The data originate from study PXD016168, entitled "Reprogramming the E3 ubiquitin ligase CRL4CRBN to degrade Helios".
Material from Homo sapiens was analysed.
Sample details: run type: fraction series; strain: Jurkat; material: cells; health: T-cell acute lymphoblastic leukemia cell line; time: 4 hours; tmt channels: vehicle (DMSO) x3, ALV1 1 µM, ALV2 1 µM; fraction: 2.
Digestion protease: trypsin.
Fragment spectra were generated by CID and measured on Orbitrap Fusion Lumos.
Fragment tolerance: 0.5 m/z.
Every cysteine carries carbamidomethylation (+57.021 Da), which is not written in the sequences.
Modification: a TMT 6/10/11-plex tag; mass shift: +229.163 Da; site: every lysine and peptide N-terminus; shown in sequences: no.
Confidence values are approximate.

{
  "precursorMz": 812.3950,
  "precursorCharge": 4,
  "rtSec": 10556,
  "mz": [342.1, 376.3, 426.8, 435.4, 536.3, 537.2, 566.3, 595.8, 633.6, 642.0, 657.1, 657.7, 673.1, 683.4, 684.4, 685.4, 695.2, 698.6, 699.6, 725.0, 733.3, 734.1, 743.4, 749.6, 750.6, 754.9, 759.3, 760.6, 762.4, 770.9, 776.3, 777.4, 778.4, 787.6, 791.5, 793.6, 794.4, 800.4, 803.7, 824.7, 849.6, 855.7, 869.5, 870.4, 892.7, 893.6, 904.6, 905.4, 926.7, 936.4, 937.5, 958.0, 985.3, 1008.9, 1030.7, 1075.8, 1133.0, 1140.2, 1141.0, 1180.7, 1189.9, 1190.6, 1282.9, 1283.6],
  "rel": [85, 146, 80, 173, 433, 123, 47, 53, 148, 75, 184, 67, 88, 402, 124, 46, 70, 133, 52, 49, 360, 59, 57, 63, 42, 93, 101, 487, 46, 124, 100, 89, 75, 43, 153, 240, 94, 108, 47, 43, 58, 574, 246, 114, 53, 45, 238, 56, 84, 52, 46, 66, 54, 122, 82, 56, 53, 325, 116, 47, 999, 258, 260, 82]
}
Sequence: QFPCYTQQILTEHCNEVWFCK
Posterior probability: 0.99
Formula: C140[13C]8H218N34[15N]2O40S3 | Calculated monoisotopic mass: 3245.5502 Da | Precursor mass error: +0.2 ppm | Intensity explained: 42% | Cleavages seen: 7 of 20 | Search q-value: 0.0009 | Species: Homo sapiens | Observed mass: 3245.551 Da | Residues whose order the peaks leave open: Q1-C4, Y5-I9, L10-E16
Fragment ions:
342.1 y3++
376.3 y1
435.4 y4++
536.3 y2
537.2 y2 iso1
683.4 y3
684.4 y3 iso1
698.6 y14+++ or b9++
754.9 b10++ or y9++
762.4 b4
869.5 y4
870.4 y4 iso1
926.7 y12++
1140.2 b16++
1180.7 b17-H2O++
1189.9 b17++
1282.9 b18++